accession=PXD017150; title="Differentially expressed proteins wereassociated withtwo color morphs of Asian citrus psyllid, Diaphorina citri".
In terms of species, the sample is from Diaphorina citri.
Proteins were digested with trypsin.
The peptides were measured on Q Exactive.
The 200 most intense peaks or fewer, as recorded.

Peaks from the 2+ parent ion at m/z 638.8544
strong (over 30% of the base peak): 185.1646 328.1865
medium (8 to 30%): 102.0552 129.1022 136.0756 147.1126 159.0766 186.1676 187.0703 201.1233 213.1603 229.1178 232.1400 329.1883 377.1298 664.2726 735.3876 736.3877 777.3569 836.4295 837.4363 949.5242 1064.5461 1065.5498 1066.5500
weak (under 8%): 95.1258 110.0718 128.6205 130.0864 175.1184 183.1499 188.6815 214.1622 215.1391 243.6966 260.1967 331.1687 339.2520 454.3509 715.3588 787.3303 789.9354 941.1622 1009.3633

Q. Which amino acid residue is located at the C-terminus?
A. The residue is lysine (K).

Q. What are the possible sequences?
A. VIDLTSSSDVIK - almost certain

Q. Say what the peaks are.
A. 147.1126 is y1, 260.1967 is y2, 735.3876 is y7, 836.4295 is y8, 949.5242 is y9, 1064.5461 is y10, 213.1603 is b2, 328.1865 is b3, 129.1022 is y1-H2O, 130.0864 is y1-NH3, 185.1646 is a2, 201.1233 is ID-CO internal, 215.1391 is LT internal, 229.1178 is ID internal, 377.1298 is SSSD internal, 186.1676 is a2 13C, 214.1622 is b2 13C, 329.1883 is b3 13C, 837.4363 is y8 13C

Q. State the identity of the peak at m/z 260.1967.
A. Identity of m/z 260.1967: y2 - the last 2 residues (IK), charge 1+.